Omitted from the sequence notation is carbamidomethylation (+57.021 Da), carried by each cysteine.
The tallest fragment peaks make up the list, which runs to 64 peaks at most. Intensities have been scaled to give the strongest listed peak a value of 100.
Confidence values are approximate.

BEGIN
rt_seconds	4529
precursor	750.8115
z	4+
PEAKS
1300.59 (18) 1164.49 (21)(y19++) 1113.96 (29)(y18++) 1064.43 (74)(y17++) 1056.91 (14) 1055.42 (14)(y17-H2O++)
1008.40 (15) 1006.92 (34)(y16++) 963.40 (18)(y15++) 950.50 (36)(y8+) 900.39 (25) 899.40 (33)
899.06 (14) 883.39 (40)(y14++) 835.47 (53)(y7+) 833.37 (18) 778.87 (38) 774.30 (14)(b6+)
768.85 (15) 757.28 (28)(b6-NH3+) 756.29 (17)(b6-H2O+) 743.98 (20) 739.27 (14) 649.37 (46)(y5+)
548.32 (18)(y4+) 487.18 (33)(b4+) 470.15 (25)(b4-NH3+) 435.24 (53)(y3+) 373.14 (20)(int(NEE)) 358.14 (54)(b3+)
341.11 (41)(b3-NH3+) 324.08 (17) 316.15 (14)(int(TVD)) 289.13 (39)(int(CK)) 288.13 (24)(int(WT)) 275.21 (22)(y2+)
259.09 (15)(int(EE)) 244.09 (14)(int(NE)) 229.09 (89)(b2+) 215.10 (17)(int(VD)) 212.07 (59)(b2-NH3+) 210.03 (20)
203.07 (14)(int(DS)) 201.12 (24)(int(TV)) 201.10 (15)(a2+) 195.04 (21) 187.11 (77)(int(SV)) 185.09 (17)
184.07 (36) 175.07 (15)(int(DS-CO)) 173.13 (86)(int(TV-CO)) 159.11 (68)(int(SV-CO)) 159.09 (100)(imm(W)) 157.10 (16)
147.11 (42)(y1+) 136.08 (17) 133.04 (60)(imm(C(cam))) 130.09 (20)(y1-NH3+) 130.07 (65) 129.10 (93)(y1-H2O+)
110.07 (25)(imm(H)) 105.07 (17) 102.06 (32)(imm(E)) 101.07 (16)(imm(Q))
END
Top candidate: NNEEWTVDSCTECHCQN(deam)SVTICKK, probable, 95%
Elemental formula: C119H186N36O47S4
Monoisotopic mass: 2999.2154 Da
Error: +0.5 ppm
Share of listed intensity explained: 79%
Cleavages seen: 16 of 23
Species: Homo sapiens

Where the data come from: This one is from Homo sapiens. Protease for the digest: trypsin. Tandem mass spectra were obtained by HCD.